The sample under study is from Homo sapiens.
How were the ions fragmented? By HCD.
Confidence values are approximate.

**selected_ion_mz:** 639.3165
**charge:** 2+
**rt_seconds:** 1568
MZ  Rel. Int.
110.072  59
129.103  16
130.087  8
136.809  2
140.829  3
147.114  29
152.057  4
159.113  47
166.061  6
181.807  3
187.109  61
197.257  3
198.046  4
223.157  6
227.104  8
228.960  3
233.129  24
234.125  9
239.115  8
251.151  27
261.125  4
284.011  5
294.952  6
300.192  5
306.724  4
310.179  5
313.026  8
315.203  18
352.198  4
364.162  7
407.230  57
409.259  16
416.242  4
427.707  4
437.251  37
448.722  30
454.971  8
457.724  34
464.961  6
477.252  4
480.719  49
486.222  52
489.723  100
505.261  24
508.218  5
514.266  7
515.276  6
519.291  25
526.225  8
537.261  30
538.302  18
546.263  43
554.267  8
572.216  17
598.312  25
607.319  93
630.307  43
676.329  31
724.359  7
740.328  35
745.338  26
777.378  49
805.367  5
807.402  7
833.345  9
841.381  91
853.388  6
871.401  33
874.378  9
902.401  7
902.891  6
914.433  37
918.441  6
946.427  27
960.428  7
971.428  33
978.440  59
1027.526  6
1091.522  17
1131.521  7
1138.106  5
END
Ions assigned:
- y(8)²⁺, 489.72
- p-CH4SO²⁺, 607.32
- y(7), 841.38
- b(2), 187.11
- imm H, 110.07
- y(8), 978.44
- y(3), 407.23
- y(8)-H2O²⁺, 480.72
- y(7)-CH4SO, 777.38
- a(2), 159.11
- y(9)²⁺, 546.26
- p-H2O²⁺, 630.31
- b(4), 437.25
- y(6), 740.33
- y(8)-CH4SO²⁺, 457.72
- b(8), 871.40
- y(6)-CH4SO, 676.33
- y(9)-H2O²⁺, 537.26
- y(1), 147.11
- internal IH, 251.15
- internal PY-CO, 233.13
- b(5), 538.30
- y(9), 1091.52
- y(1)-H2O, 129.10
- a(4), 409.26
- y(4), 554.27
- internal HT, 239.12
- y(1)-NH3, 130.09
- b(7), 724.36
- y(9)-CH4SO²⁺, 514.27
- y(8)-H2O, 960.43
- b(8)-CH4SO, 807.40
- b(10), 1131.52
- internal IH-CO, 223.16
- y(9)-CH4SO, 1027.53
- b(8)-H2O, 853.39
- y(2), 310.18
- b(3), 300.19
- internal IHT, 352.20
- internal PY, 261.13
Putative IDs:
1. SVIHTGEM[Oxidation]PYK (99%)
Mods: oxidation on M8
Share of listed intensity explained: 71%
Bond coverage: 8 of 10
Taxon: Homo sapiens
Measured neutral mass: 1276.618 Da
Order taken from the database: S1-V2, G6-E7